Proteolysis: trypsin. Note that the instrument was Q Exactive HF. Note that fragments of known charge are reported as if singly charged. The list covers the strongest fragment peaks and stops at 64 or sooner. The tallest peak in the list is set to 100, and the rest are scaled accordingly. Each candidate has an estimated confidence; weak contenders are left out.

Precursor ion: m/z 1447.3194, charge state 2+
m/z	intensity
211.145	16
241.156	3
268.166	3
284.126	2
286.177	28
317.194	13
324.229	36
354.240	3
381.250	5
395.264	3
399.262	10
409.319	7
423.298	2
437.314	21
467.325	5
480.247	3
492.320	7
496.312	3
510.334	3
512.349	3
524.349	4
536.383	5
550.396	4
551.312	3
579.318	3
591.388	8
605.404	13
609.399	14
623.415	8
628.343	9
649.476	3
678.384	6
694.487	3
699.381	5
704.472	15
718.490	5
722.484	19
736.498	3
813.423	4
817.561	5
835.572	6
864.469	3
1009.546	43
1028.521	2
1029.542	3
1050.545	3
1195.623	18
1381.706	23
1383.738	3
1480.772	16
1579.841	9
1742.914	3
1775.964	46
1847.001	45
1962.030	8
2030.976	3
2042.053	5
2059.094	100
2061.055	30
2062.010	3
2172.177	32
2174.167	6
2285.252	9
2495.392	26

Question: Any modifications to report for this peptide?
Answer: No reportable modification.

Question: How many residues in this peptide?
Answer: Peptide length = 27 residues.

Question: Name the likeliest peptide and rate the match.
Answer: SVVLPLLLPDAPVVVWWPVNAPVDAAR (0.99)

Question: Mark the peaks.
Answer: y3 317.194, y6 628.343, y7 699.381, y8 813.423, y10 1009.546, y11 1195.623, y12 1381.706, y13 1480.772, y14 1579.841, y16 1775.964, y17 1847.001, y18 1962.030, y19 2059.094, y20 2172.177, y21 2285.252, y23 2495.392, b3 286.177, b4 399.262, b5 496.312, b6 609.399, b7 722.484, b8 835.572, y19-NH3 2042.053, b3-H2O 268.166, b4-H2O 381.250, b6-H2O 591.388, b7-H2O 704.472, b8-H2O 817.561, a7 694.487, internal LP 211.145, internal PDA 284.126, internal LPL 324.229, internal PVVV 395.264, internal VLPL 423.298, internal LPLL 437.314, internal PDAPV 480.247, internal PDAPVV 579.318

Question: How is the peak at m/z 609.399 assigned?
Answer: The m/z 609.399 peak is b6, meaning the first 6 residues (SVVLPL), charge 1+.

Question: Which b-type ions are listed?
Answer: b3, b4, b5, b6, b7 and b8.

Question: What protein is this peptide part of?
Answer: Glucose-6-phosphate dehydrogenase subunit (SRIMR7_31465, A0ABY3Z8Q1), residues 111 to 137.